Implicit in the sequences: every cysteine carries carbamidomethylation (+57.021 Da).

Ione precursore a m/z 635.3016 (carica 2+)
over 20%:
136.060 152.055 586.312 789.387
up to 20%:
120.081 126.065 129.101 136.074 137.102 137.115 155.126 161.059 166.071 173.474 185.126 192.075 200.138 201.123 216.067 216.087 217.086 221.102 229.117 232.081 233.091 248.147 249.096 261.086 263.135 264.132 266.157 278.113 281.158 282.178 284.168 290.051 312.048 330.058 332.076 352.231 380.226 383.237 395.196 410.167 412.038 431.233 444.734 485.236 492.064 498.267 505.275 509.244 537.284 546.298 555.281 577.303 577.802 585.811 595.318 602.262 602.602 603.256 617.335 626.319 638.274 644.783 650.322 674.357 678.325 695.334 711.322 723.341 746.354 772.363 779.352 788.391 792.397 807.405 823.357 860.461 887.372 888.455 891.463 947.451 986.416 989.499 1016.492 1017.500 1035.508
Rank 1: NR(+10)VPS(ph)AGDVEK(+8)
Reliability: 0.99
Other possibilities: none found
Mods: a heavy SILAC label on R2, phosphorylation on S5 and a heavy SILAC label on K11; Explained intensity: 55%; Protein match: Mitochondrial import receptor subunit TOM34 (TOMM34, Q15785); Location: 182-192; Observed mass: 1268.589 Da; Residues whose order the peaks leave open: N1-R2, P4-S5
Fragment ions: [(155.126, "y1"), (284.168, "y2"), (383.237, "y3"), (498.267, "y4"), (555.281, "y5"), (626.319, "y6"), (281.158, "b2"), (380.226, "b3"), (887.372, "b8"), (986.416, "b9"), (137.115, "y1-H2O"), (266.157, "y2-H2O"), (537.284, "y5-H2O"), (695.334, "y7-H3PO4"), (792.397, "y8-H3PO4"), (891.463, "y9-H3PO4"), (264.132, "b2-NH3"), (546.298, "b5-H3PO4"), (617.335, "b6-H3PO4"), (674.357, "b7-H3PO4"), (789.387, "b8-H3PO4"), (395.196, "b8-H3PO4++"), (888.455, "b9-H3PO4"), (444.734, "b9-H3PO4++"), (1017.500, "b10-H3PO4"), (509.244, "b10-H3PO4++"), (352.231, "a3"), (586.312, "p-H3PO4++"), (201.123, "internal VE-CO"), (229.117, "internal VE")]

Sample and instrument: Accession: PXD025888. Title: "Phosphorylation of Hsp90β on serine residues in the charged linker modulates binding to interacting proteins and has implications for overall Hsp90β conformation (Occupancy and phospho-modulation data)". Sample source (organism): Homo sapiens. The spectra were recorded on Orbitrap Fusion.